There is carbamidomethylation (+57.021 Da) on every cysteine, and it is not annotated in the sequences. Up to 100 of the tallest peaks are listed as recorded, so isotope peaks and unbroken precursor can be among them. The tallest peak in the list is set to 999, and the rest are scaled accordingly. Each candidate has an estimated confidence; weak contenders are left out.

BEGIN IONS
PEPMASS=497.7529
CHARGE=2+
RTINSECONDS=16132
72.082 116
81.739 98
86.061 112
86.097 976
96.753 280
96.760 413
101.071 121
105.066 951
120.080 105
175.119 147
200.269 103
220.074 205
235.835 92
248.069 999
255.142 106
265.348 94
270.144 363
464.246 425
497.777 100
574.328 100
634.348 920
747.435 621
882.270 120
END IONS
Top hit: SCLGITSTR
Reliability: 99%
Modifications: only the fixed ones | Formula: C39H71N13O15S | Calculated mass: 993.4913 Da | Precursor error: -0.1 ppm | Backbone bonds with an ion: 4 of 8 | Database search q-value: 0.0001 | Source protein: Stereocilin LRR domain-containing protein (TRIADDRAFT_63672, B3RPN8) | Protein positions: 615-623
Ions assigned: b2 (248.069) | Imm-L/I (86.097) | y6 (634.348) | y7 (747.435) | y4 (464.246) | a2 (220.074) | y1 (175.119)

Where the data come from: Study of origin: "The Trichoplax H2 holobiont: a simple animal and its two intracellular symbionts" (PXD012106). Taxon: Trichoplax sp. H2. Recorded for this sample: material: whole animals. Peptides were produced with trypsin as the protease. MS/MS on Q Exactive, fragmentation by HCD.